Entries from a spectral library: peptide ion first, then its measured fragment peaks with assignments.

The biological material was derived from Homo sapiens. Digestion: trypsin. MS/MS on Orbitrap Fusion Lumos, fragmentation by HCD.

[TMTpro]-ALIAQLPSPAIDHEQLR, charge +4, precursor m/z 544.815
110.0715  18 "imm(H)"
136.0759  23
141.1024  72 "internal PA-CO"
157.0973  157 "internal PS-CO"
157.1337  17 "internal IA-CO"
159.0918  56
167.0816  40 "internal PS-H2O"
169.0973  123 "internal PA"
175.1190  62 "y1"
178.4039  85
178.4105  235
183.0765  26
183.1493  16
185.0921  118 "internal PS"
185.1285  15 "internal IA"
186.1237  15
196.1445  26
197.1285  30
200.1030  165 "internal AQ"
214.1551  49
224.1395  15
230.1703  17
238.1188  28 "internal SPA-H2O"
256.1293  53 "internal SPA"
264.1345  19
282.1814  35 "internal PAI"
284.1031  17
288.2032  25 "y2"
300.1191  29
301.1297  18
301.7136  26
305.2147  30 "cleaved tag"
313.1873  23 "internal IAQ"
325.1870  15
337.2326  111
341.6855  46 "y5(2+)"
348.2570  19 "a1"
353.1823  66 "internal PSPA"
360.1930  24 "y9(3+)"
376.2521  205 "b1"
397.2084  78 "internal PAID"
399.1992  45 "y6(2+)"
416.2620  58 "y3"
421.5550  35 "y11(3+)"
432.2635  15
438.2720  15
449.3051  23
451.2682  55
451.3208  159
455.7410  113 "y7(2+)"
461.3414  40 "a2"
466.2666  15 "internal PSPAI"
484.2403  16
486.7872  40
488.3336  36
489.3362  752 "b2"
491.2597  112 "y8(2+)"
530.7804  61 "y9-H2O(2+)"
534.2675  17 "internal PAIDH"
539.7861  1000 "y9(2+)"
550.8162  69
564.4047  32
574.2971  47 "y10-H2O(2+)"
574.4258  58 "a3"
581.2930  17 "internal PSPAID"
583.3021  246 "y10(2+)"
588.2944  88
601.4191  33
602.4204  847 "b3"
607.8379  124
622.8229  30 "y11-H2O(2+)"
631.8284  294 "y11(2+)"
635.3852  16
636.3876  18
650.3839  16
663.3096  16 "internal PAIDHE"
664.3798  69
672.4546  27
673.4575  374 "b4"
682.3633  368 "y5"
688.3707  45 "y12(2+)"
690.4844  47
743.4814  22
773.5210  55 "a5"
780.3629  16 "y6-NH3"
797.3903  369 "y6"
800.5134  21
801.5159  393 "b5"
814.4412  24
863.5167  28
904.4518  17
910.4740  225 "y7"
914.5994  21 "b6"
981.5110  167 "y8"
991.4908  15
1061.5408  18 "y9-NH3"
1078.5630  328 "y9"
1147.5828  15 "y10-H2O"
1165.5946  109 "y10"
1262.6475  110 "y11"
Confidence in the match: near certain

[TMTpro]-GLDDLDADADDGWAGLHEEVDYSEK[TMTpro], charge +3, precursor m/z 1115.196
110.0714  57 "imm(H)"
138.0549  142
148.2690  15
159.0916  91 "imm(W)"
168.0654  32
178.4078  1000
178.4139  21
178.4169  17
179.0335  14
186.0758  34
187.0708  14 "internal DA"
197.0442  17
204.0864  60
230.1699  67
233.1797  17
251.1496  15 "internal LH"
267.1087  49 "internal HE"
274.0919  72
292.1024  15
302.0981  21 "internal DAD"
305.2141  29 "cleaved tag"
315.1451  15 "internal GWA"
362.2363  22 "b1"
366.1396  29
378.1404  19 "internal HEE-H2O"
388.2875  28
396.1501  15 "internal HEE"
451.3203  91 "y1"
475.3193  45 "b2"
508.2519  15
566.2551  17
580.3624  47 "y2"
590.3478  69 "b3"
610.2460  27
667.3951  93 "y3"
705.3740  132 "b4"
720.3520  67 "y9(2+)"
780.3505  15
805.4053  31 "y11(2+)"
818.4582  52 "b5"
830.4583  149 "y4"
832.3703  13
840.9237  22 "y12(2+)"
841.4257  38 "y12(2+) iso1"
896.9035  15
929.4454  17
933.4850  164 "b6"
945.4849  162 "y5"
953.9664  15 "y14-NH3(2+)"
962.4741  45 "y14(2+)"
1004.5215  48 "b7"
1007.9764  19
1019.9883  32 "y15(2+)"
1021.4752  30 "b17(2+)"
1021.9763  54 "b17(2+) iso1"
1044.5533  86 "y6"
1072.4929  23
1086.4956  38
1109.5283  47 "p-NH3(3+)"
1113.0165  16 "y17(2+)"
1119.5480  110 "b8"
1137.0262  17
1150.5166  39 "b19(2+)"
1151.0172  72 "b19(2+) iso1"
1155.5852  20 "y7-H2O"
1173.5961  90 "y7"
1190.5873  33 "b9"
1200.5511  22
1206.5557  27
1257.5609  27 "b21(2+)"
1258.0648  49 "b21(2+) iso1"
1284.6304  22 "y8-H2O"
1302.6390  133 "y8"
1305.6115  90 "b10"
1378.1263  21
1397.5742  14
1420.6394  111 "b11"
1439.6971  130 "y9"
1450.6637  14
1459.6388  17 "b12-H2O"
1460.6516  18 "b12-H2O iso1"
1477.6589  98 "b12"
1553.7883  21
1583.7177  28
1585.2244  23
1592.2242  30
1594.7272  56
1609.8008  28 "y11"
1610.8043  45 "y11 iso1"
1635.7465  26 "a13"
1663.7306  23 "b13"
1680.8412  26 "y12"
1681.8418  37 "y12 iso1"
1682.8660  14
1734.7855  29 "b14"
1791.7922  28 "b15"
1792.7980  39 "b15 iso1"
1821.6135  28
1904.8723  26 "b16"
1905.8820  44 "b16 iso1"
Confidence in the match: near certain

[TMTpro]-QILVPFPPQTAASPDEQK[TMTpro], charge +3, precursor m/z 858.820
110.0712  43
111.4024  16
120.0807  39 "imm(F)"
136.0756  29
159.0914  25
175.1186  25
178.4027  22
178.4086  873
185.0921  18 "internal SP"
212.1391  34
213.0864  28 "internal PD"
217.1332  79 "internal PF-CO"
226.1182  37 "internal PQ"
230.1697  55
233.1804  17
245.1280  48 "internal PF"
305.2139  60 "cleaved tag"
309.1553  25 "internal PQT-H2O"
323.1711  122 "internal PPQ"
323.2249  39
327.1651  17 "internal PQT"
330.2240  44
342.1301  22 "internal PDE"
379.7586  46
380.1921  32
388.2878  42
406.2080  89
418.2988  25
420.2402  16
424.2184  96 "internal PPQT"
428.2839  33
433.2731  121 "b1"
451.2301  33
451.3198  283 "y1"
460.7539  114 "y5(2+)"
467.2607  19
470.1878  23 "internal PDEQ"
477.2443  62
495.2559  66 "internal PPQTA"
504.2706  34 "y6(2+)"
518.3620  23 "a2"
531.8442  27
538.2975  23
538.3517  42
546.3567  209 "b2"
548.2814  28
548.3723  18
556.2718  16 "internal PQTAAS"
562.3500  28 "y2-NH3"
566.2928  117 "internal PPQTAA"
579.3780  115 "y2"
580.3611  19
625.3295  31
631.4464  24 "a3"
635.3145  22
647.8798  18
650.3284  28
653.3248  69
658.4405  34
659.3730  20
659.4409  500 "b3"
667.3948  28
690.4111  24 "y3-H2O"
704.4189  20
706.3680  22
708.4212  100 "y3"
730.5146  46 "a4"
738.3850  38 "y11(2+)"
757.5061  52
758.5090  1000 "b4"
777.9072  94 "y12-H2O(2+)"
786.4141  18
786.9125  358 "y12(2+)"
810.4125  24
814.4615  21
823.4481  60 "y4"
855.5610  42 "b5"
865.4017  21
870.4276  20
887.5527  16
898.9843  20
919.5011  25
920.5001  560 "y5"
974.6353  88 "a6"
1001.6269  22
1002.6292  628 "b6"
1007.5316  234 "y6"
1060.5579  22 "y7-H2O"
1078.5687  147 "y7"
1149.6066  64 "y8"
1204.5941  25
1250.6536  73 "y9"
1294.7532  18
1302.5730  24
1412.6816  26
1416.6976  17
1475.7661  84 "y11"
1572.8160  36 "y12"
1821.6877  19
1821.8860  17
Confidence in the match: near certain

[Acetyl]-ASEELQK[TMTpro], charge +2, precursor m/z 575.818
114.0553  17 "b1"
141.0661  10
171.0766  35
173.0923  11 "a2"
178.4070  92
183.0766  102 "b2-H2O"
189.0871  113 "internal SE-CO"
197.1286  61
199.0714  257 "internal SE-H2O"
201.0871  111 "b2"
215.1392  40 "internal EL-CO"
217.0821  374 "internal SE"
225.1235  31 "internal EL-H2O"
230.1704  49
231.0977  23 "internal EE-CO"
232.1771  12
233.1804  23
241.0822  64 "internal EE-H2O"
242.1501  27 "internal LQ"
243.1342  17 "internal EL"
259.0928  166 "internal EE"
281.1881  59
281.6801  67
284.1244  75
290.1934  36
300.1193  12
302.1349  35 "a3"
305.2148  64 "cleaved tag"
308.1608  10
310.1037  21
312.1193  546 "b3-H2O"
318.1299  39
323.2256  15
328.1143  115 "internal SEE-H2O"
330.1299  311 "b3"
338.2224  14
346.1248  450 "internal SEE"
346.7356  13
353.1824  23
354.1663  16
388.2887  70
413.2036  11
423.1517  33
431.1776  15 "a4"
441.1621  117 "b4-H2O"
441.1987  15
450.3181  18
451.3209  1000 "y1"
459.1726  270 "b4"
459.2098  18 "internal SEEL"
461.3049  12
561.3690  116 "y2-H2O"
562.3529  399 "y2-NH3"
572.2565  13 "b5"
578.3777  11
579.3793  799 "y2"
657.4265  47
675.4374  31 "y3-NH3"
692.4633  440 "y3"
786.4683  15
803.4950  51 "y4-H2O"
804.4822  26 "y4-NH3"
821.5056  136 "y4"
Confidence in the match: near certain